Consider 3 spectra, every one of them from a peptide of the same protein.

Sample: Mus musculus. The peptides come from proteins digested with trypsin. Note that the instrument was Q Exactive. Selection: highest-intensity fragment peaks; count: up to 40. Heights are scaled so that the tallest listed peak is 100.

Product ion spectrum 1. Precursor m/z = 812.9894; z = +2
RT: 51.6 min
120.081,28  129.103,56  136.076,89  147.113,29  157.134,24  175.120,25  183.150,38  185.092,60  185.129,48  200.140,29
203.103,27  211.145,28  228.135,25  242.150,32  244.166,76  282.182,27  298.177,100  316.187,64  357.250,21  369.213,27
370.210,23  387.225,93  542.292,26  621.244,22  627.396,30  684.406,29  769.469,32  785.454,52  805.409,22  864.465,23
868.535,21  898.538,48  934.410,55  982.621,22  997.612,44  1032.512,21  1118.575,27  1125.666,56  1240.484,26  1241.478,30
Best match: TTLAIQVLTAQQLPK (99%)
Assignments: 129.103 y1-H2O | 147.113 y1 | 157.134 int LA-CO | 183.150 int LP-CO | 185.092 b2-H2O | 185.129 int LA | 200.140 int QV-CO | 203.103 b2 | 211.145 int LP | 228.135 int QV | 242.150 int IQ | 244.166 y2 | 298.177 b3-H2O | 316.187 b3 | 357.250 y3 | 369.213 b4-H2O | 370.210 int QQL | 387.225 b4 | 684.406 y6 | 785.454 y7 | 898.538 y8 | 997.612 y9 | 1125.666 y10
Probably mixed in: TGSETHSDFYDIVLVAAPLNRK, 3+, precursor 811.75. Ions: 627.396 y5 | 769.469 y7 | 868.535 y8 | 1240.484 b11

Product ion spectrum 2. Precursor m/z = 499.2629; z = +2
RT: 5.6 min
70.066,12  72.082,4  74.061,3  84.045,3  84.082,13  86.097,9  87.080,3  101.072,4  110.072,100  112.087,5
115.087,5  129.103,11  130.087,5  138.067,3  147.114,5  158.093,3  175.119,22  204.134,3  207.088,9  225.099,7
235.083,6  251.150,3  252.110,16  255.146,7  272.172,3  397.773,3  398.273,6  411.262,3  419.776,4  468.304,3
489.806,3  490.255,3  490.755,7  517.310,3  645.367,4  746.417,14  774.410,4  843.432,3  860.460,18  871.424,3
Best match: HNTQQLTR (99%)
Assignments: 74.061 imm. T | 84.045 imm. Q-NH3 | 86.097 imm. L/I | 101.072 imm. Q | 110.072 imm. H | 112.087 imm. R-NH3 | 158.093 y1-NH3 | 175.119 y1 | 235.083 b2-NH3 | 252.110 b2 | 490.255 parent-H2O^2+ | 490.755 parent-NH3^2+ | 517.310 y4 | 645.367 y5 | 746.417 y6 | 843.432 y7-NH3 | 860.460 y7

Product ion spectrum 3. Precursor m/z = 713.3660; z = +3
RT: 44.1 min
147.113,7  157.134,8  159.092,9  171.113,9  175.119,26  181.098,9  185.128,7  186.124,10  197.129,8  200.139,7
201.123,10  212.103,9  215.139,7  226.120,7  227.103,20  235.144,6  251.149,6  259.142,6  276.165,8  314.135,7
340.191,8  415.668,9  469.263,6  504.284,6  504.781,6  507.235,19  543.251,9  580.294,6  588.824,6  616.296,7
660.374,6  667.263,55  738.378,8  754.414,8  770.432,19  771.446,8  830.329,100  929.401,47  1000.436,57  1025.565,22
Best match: AKQISPELSALAVYC(cam)C(cam)ATR (99%)
Assignments: 157.134 int AL-CO | 171.113 int AV | 175.119 y1 | 185.128 int AL | 200.139 b2 | 201.123 int IS | 227.103 int PE | 259.142 y2-NH3 | 276.165 y2 | 314.135 int SPE | 415.668 y6^2+ | 504.284 b10-H2O^2+ | 504.781 b10-H2O^2+ M+1 | 507.235 y4 | 667.263 y5 | 754.414 b7 | 830.329 y6 | 929.401 y7 | 1000.436 y8 | 1025.565 b10

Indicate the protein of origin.
1-phosphatidylinositol 4,5-bisphosphate phosphodiesterase delta-3 (Plcd3, Q8K2J0).

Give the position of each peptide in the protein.
AKQISPELSALAVYCCATR (517-535), HNTQQLTR (573-580), TTLAIQVLTAQQLPK (656-670).

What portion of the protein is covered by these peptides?
42 of the 785 residues, or 5%.